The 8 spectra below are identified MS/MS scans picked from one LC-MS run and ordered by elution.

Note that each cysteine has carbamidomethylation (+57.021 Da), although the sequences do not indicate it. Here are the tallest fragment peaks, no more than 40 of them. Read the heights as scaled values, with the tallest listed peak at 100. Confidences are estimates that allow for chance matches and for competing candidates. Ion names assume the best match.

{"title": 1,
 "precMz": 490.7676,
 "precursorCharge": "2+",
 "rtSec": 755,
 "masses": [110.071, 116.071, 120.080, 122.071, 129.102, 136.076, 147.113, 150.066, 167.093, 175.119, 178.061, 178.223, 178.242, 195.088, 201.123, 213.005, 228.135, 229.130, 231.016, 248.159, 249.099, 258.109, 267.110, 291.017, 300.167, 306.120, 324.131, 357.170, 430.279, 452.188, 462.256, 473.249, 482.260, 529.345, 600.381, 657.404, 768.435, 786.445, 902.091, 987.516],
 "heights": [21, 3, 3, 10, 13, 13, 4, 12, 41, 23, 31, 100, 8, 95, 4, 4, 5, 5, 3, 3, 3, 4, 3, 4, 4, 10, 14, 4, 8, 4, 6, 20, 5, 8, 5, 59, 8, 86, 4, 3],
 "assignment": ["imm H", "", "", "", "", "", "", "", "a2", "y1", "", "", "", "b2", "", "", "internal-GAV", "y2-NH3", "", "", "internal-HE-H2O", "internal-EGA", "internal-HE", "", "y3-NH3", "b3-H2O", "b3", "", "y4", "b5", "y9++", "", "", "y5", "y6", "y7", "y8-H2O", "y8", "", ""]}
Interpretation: GHEGAVLAAR, probability 0.99
Mods: none; Elemental formula: C41H69N15O13; Share of listed intensity explained: 62%; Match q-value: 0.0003

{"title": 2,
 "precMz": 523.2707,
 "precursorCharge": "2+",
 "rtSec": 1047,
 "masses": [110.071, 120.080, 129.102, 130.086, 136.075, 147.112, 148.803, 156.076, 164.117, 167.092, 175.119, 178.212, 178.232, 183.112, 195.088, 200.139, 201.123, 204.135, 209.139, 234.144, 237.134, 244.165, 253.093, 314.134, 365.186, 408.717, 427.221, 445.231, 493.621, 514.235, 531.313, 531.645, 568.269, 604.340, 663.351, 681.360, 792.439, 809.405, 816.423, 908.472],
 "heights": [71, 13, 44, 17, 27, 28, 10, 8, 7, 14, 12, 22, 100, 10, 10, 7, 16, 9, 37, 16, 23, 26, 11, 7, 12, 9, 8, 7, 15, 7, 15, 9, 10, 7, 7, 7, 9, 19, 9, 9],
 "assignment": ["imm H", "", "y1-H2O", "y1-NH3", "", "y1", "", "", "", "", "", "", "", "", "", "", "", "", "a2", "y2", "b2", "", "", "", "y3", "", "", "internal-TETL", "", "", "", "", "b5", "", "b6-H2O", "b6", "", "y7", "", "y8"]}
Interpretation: HVTETLMSK, probability 0.99
Mods: none; Elemental formula: C44H76N12O15S; Share of listed intensity explained: 44%; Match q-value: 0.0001

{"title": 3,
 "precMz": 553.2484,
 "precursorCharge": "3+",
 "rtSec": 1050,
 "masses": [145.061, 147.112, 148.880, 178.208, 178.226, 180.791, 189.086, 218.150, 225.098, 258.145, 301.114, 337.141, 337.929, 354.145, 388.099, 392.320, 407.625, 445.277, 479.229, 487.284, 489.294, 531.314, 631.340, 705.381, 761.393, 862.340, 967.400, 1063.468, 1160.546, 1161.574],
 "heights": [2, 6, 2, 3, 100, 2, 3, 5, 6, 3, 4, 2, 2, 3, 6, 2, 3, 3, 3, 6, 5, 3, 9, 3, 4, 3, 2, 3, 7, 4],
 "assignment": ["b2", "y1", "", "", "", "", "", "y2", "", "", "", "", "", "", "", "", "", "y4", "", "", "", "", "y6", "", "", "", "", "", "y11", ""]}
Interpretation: GSESHPDTSEGENLAK, probability 0.90
Mods: none; Elemental formula: C66H104N20O30; Share of listed intensity explained: 15%; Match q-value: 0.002

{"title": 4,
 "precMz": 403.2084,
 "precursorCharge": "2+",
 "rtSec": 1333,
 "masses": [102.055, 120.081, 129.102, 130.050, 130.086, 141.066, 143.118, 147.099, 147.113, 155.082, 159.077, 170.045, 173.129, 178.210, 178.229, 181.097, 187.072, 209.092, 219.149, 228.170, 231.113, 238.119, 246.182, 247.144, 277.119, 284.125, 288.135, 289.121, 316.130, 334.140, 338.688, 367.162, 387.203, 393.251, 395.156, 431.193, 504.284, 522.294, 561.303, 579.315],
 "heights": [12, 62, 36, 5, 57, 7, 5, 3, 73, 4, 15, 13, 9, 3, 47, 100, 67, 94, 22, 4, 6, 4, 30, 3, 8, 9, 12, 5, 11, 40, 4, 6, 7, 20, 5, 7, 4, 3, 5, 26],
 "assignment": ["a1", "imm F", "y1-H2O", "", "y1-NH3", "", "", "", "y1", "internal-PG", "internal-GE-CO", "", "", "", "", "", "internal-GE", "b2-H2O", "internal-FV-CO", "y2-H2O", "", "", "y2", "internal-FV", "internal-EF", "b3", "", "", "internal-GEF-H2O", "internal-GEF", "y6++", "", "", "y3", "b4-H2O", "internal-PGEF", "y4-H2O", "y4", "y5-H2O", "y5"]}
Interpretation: EPGEFVK, probability 0.99
Mods: none; Elemental formula: C37H56N8O12; Share of listed intensity explained: 73%; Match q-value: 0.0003

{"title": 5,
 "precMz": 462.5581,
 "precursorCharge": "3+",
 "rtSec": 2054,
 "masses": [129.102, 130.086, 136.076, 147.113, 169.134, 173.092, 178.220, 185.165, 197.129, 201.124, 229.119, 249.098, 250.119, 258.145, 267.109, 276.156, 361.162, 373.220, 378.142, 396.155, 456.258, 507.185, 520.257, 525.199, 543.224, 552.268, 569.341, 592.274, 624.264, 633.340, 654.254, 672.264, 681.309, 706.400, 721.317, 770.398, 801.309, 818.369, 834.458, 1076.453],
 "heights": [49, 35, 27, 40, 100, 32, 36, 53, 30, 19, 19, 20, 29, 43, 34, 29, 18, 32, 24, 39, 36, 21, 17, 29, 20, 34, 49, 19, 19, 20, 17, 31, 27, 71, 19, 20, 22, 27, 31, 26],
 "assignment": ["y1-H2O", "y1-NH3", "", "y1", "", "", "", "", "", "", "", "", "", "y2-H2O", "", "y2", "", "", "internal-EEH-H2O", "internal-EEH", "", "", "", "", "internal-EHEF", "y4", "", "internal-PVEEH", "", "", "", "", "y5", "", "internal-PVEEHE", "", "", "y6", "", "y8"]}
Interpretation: IPVEEHEFEEK, probability 0.99
Mods: none; Elemental formula: C62H92N14O22; Share of listed intensity explained: 34%; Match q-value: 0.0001
Apparently also in the isolation window: LVNYQHLM[+15.9949]PTR, 3+, precursor 463.24. Ions: y3 373.22, y4 520.26, y5 633.34, y6 770.40

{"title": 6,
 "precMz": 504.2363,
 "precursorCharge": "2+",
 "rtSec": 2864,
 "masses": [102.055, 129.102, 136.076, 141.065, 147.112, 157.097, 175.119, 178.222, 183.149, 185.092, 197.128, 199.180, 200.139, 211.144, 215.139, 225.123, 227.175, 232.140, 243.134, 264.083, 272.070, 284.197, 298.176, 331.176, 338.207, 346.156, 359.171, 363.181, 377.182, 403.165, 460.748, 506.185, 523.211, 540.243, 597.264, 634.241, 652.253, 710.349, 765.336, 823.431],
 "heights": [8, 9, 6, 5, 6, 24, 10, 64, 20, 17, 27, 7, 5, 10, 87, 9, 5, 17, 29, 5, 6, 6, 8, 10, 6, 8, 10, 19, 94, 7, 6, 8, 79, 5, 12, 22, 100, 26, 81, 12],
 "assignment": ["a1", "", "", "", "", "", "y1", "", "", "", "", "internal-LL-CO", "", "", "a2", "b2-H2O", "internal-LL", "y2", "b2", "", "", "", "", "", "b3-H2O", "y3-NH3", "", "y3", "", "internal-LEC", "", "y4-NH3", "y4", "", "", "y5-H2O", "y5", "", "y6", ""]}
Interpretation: ELLECMGR, probability 0.99
Mods: only the fixed ones; Elemental formula: C40H70N12O14S2; Share of listed intensity explained: 56%; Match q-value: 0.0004

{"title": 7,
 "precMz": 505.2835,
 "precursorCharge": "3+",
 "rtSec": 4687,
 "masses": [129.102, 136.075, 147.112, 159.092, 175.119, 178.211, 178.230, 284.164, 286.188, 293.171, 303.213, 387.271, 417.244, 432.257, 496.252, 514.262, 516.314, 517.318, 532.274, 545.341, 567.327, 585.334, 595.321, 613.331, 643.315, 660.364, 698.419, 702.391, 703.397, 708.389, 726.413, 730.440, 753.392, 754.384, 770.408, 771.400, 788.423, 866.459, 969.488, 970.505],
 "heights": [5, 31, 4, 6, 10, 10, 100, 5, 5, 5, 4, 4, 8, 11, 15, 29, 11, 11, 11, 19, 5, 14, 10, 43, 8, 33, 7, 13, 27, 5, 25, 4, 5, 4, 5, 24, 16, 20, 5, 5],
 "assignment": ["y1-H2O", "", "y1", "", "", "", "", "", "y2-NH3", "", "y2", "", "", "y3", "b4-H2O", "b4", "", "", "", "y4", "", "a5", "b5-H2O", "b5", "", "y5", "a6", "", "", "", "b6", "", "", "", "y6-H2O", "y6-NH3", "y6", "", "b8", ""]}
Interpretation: ELRDVLQDLERK, probability 0.99
Mods: none; Elemental formula: C64H112N20O22; Share of listed intensity explained: 47%; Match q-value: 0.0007

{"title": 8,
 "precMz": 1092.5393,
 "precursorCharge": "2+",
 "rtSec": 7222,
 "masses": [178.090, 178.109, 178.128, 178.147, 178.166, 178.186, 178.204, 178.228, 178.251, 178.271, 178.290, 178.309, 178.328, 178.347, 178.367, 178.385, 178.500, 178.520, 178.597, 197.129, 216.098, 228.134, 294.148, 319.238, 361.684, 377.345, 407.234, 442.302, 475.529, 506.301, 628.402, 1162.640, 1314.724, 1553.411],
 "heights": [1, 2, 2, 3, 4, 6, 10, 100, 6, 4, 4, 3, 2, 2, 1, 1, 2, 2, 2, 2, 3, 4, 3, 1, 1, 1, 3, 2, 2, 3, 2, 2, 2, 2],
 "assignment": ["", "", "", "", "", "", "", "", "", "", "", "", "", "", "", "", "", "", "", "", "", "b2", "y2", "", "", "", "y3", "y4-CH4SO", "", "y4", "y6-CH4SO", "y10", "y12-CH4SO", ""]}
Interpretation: VQSQSEFSEDELLSVVIM[+15.9949]K, probability 0.90
Mods: oxidation on M18; Elemental formula: C94H154N22O35S; Share of listed intensity explained: 12%; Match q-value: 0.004

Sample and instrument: The sample comes from Arabidopsis thaliana. Conditions of this sample: strain: Col-0; method: IP-MS, 140 min gradient, Orbitrap. Proteins were proteolysed with trypsin. Fragmentation was done with HCD.